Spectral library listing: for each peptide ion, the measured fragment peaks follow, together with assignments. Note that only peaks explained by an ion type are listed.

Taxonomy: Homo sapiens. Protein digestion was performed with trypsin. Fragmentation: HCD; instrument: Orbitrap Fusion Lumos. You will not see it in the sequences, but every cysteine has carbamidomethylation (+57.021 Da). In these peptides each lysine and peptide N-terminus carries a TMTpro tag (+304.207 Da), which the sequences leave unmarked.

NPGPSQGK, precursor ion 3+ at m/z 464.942
(157.0973 39) <int(PS-CO)>,(185.0922 28) <int(PS)>,(226.1638 27) <y(1)²⁺>,(254.6749 21) <y(2)²⁺>,(295.1403 23) <int(PSQ-H2O)>,(305.2148 54) <whole tag>,(313.1510 20) <int(PSQ)>,(391.2632 52) <a(1)>,(410.7466 19) <y(5)²⁺>,(419.2581 999) <b(1)>
(451.3208 86) <y(1)>,(487.7840 16) <y(7)²⁺>,(508.3423 330) <y(2)>,(516.3112 49) <b(2)>,(545.3376 28) <a(3)>,(573.3323 397) <b(3)>,(619.3744 66) <y(3)-NH3>,(636.4010 70) <y(3)>,(706.4067 20) <y(4)-NH3>,(723.4329 96) <y(4)>
(739.4065 18) <b(5)-H2O>,(757.4169 16) <b(5)>,(820.4855 26) <y(5)>
ID confidence: almost certain

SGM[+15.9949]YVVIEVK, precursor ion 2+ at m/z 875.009
(305.2141 369) <whole tag>,(392.2465 300) <b(1)>,(451.3202 999) <y(1)>,(550.3884 565) <y(2)>,(679.4312 531) <y(3)>,(695.3690 266) <b(4)-CH4SO>,(792.5158 526) <y(4)>,(794.4368 443) <b(5)-CH4SO>,(843.0107 401) <p-CH4SO²⁺>,(858.4360 314) <b(5)>
(859.4382 347) <b(5) 13C>,(891.5835 407) <y(5)>,(893.5057 512) <b(6)-CH4SO>,(957.5040 294) <b(6)>,(1006.5900 259) <b(7)-CH4SO>,(1135.6317 263) <b(8)-CH4SO>
ID confidence: almost certain

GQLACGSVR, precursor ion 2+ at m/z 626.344
(175.1190 999) <y(1)>,(418.2412 227) <y(4)>,(490.2953 533) <b(2)>,(561.2451 203) <y(5)-NH3>,(578.2714 190) <y(5)>,(603.3792 553) <b(3)>,(617.3384 246) <p-H2O²⁺>,(649.3086 312) <y(6)>,(674.4163 837) <b(4)>,(762.3925 240) <y(7)>
(834.4472 270) <b(5)>,(890.4501 214) <y(8)>,(891.4659 261) <b(6)>,(960.4892 316) <b(7)-H2O>,(978.4998 532) <b(7)>
ID confidence: almost certain